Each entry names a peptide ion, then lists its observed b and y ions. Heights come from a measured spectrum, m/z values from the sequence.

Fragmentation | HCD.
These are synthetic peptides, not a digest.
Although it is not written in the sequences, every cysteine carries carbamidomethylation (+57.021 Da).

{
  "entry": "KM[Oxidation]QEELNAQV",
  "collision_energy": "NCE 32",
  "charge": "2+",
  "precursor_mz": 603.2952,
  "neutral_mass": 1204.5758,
  "productMz": [118.086, 246.145, 276.138, 317.182, 331.644, 388.186, 404.196, 445.208, 480.726, 533.239, 662.281, 775.365, 889.408, 960.445],
  "relInt": [11, 39, 10, 6, 12, 6, 11, 19, 49, 21, 100, 69, 67, 40],
  "label": ["y1", "y2", "b2", "y3", "b5++", "b6++", "b3", "b7++", "b8++", "b4", "b5", "b6", "b7", "b8"]
}

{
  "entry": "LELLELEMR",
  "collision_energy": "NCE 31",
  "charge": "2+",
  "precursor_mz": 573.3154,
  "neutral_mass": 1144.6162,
  "productMz": [175.119, 243.134, 306.159, 356.218, 435.202, 548.286, 677.329, 790.413, 903.497, 1032.539],
  "relInt": [37, 100, 19, 40, 18, 34, 66, 61, 98, 13],
  "label": ["y1", "b2", "y2", "b3", "y3", "y4", "y5", "y6", "y7", "y8"]
}

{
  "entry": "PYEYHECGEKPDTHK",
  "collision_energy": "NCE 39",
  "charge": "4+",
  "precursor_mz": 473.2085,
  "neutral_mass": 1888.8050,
  "productMz": [147.113, 261.123, 284.172, 299.153, 345.648, 385.219, 390.166, 410.169, 446.535, 490.184, 500.246, 553.229, 597.299, 600.769, 669.299, 690.288, 725.394, 750.830, 815.352, 819.331, 911.458, 1071.489, 1200.531],
  "relInt": [55, 50, 43, 18, 15, 54, 48, 5, 5, 4, 28, 15, 100, 6, 21, 12, 14, 5, 4, 7, 11, 9, 8],
  "label": ["y1", "b2", "y2", "y5++", "b5++", "y3", "b3", "b6++", "y11+++", "b7++", "y4", "b4", "y5", "y10++", "y11++", "b5", "y6", "y12++", "y13++", "b6", "y8", "y9", "y10"]
}

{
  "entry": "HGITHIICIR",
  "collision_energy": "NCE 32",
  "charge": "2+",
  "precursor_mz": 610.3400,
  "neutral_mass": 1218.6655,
  "productMz": [175.119, 195.088, 273.643, 288.203, 308.172, 330.185, 386.727, 406.234, 409.219, 448.234, 456.758, 466.742, 513.300, 541.811, 546.278, 561.318, 659.362, 674.402, 772.446, 811.461, 912.508, 932.477, 1025.592, 1045.561, 1082.614],
  "relInt": [27, 100, 1, 5, 53, 2, 1, 17, 16, 17, 18, 4, 6, 58, 12, 45, 13, 47, 7, 59, 93, 3, 39, 3, 54],
  "label": ["y1", "b2", "b5++", "y2", "b3", "b6++", "b7++", "y6++", "b4", "y3", "y7++", "b8++", "y8++", "y9++", "b5", "y4", "b6", "y5", "b7", "y6", "y7", "b8", "y8", "b9", "y9"]
}

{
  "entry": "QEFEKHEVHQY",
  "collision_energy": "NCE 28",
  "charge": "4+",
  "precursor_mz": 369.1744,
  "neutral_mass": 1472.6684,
  "productMz": [182.081, 310.140, 310.143, 388.853, 406.196, 406.688, 431.539, 447.199, 470.735, 535.257, 582.775, 608.791, 675.310, 812.369],
  "relInt": [88, 21, 21, 100, 23, 15, 29, 17, 26, 15, 42, 21, 16, 19],
  "label": ["y1", "y2", "b7+++", "b9+++", "y9+++", "y6++", "b10+++", "y3", "y7++", "y8++", "b9++", "y9++", "y5", "y6"]
}